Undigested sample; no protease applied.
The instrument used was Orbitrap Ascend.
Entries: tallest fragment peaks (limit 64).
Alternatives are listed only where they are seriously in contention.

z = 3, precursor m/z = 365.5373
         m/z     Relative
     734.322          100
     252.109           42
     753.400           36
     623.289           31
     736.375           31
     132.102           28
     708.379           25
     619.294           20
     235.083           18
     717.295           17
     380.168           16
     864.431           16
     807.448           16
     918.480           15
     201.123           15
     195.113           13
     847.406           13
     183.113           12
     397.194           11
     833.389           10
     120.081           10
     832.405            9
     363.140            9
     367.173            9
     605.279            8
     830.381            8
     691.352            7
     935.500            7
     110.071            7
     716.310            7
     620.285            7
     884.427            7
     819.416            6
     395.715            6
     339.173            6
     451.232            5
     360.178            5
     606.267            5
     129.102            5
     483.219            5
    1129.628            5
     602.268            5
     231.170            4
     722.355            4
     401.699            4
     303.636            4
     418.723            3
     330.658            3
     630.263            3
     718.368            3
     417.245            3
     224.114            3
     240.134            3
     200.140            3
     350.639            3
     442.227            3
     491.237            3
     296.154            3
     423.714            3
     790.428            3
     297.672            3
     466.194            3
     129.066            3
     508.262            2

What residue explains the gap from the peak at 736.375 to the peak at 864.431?
Gap of 128.056 observed, consistent with residue mass 128.059 for glutamine (Q).

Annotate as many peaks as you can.
ion	m/z
y1	132.102
y2	231.170
b2	252.109
b3	380.168
b4	508.262
b5	623.289
b6	736.375
b7	864.431
b2-NH3	235.083
b3-NH3	363.140
b4-NH3	491.237
b5-H2O	605.279
b5-NH3	606.267
b5-NH3(2+)	303.636
b6-H2O	718.368
b6-NH3(2+)	360.178
b7-NH3	847.406
b7-H2O(2+)	423.714
a2	224.114
a6	708.379
Imm-H	110.071

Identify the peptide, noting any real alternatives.
NHQKDIQVL
Match confidence: secure, 99%